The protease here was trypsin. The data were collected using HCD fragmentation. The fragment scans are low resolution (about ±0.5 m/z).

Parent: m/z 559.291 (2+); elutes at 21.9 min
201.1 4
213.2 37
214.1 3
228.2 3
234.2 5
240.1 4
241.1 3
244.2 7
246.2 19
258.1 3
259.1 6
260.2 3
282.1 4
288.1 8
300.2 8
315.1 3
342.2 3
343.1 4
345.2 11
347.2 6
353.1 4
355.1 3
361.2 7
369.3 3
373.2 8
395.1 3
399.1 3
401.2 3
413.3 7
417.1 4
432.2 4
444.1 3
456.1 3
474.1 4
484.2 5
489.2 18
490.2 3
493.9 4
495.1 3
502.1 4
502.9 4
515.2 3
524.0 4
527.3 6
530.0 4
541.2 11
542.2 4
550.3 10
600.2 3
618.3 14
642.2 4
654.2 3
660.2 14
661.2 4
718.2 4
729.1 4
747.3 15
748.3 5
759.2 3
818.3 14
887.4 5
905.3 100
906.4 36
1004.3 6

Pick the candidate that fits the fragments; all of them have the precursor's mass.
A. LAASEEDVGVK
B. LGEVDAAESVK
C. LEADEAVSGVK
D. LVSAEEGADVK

Answer: D
Matched b and y fragment ions: 6 for A, 7 for B, 5 for C and 12 for D.

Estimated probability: 99%
Peaks accounted for:
* 905.3 = y9
* 213.2 = b2
* 906.4 = y9 13C
* 246.2 = y2
* 489.2 = y5
* 747.3 = y7
* 618.3 = y6
* 818.3 = y8
* 550.3 = precursor-H2O++
* 300.2 = b3
* 361.2 = y3
* 748.3 = y7 13C
* 887.4 = y9-H2O
* 282.1 = b3-H2O
* 353.1 = b4-H2O
* 432.2 = y4
* 600.2 = y6-H2O
* 490.2 = y5 13C